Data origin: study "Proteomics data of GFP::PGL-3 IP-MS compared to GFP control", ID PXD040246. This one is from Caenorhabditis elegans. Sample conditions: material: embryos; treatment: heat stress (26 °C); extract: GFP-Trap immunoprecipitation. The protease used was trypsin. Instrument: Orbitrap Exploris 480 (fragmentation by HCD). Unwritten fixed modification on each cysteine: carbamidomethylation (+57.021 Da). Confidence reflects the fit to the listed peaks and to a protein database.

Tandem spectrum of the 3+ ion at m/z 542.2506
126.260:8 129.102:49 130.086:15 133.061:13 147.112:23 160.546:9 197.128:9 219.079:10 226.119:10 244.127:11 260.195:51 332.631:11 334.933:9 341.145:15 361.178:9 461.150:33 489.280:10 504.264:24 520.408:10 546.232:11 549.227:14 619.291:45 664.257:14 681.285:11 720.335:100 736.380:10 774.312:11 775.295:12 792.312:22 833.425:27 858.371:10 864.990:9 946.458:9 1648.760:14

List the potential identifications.
- DKM[Oxidation]ASDQLTDEDIK 0.99

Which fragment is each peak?
720.335: y6
260.195: y2
129.102: y1-H2O
619.291: y5
461.150: TDED internal
833.425: y7
504.264: y4
147.112: y1
792.312: b7
130.086: y1-NH3
664.257: b6
549.227: b5
775.295: b7-NH3
244.127: b2
332.631: b6++
226.119: b2-H2O
219.079: M[Oxidation]A internal

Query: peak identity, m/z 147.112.
At m/z 147.112 the ion is y1, which denotes the last residue (K), charge 1+.

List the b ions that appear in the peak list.
b2, b5, b6 and b7.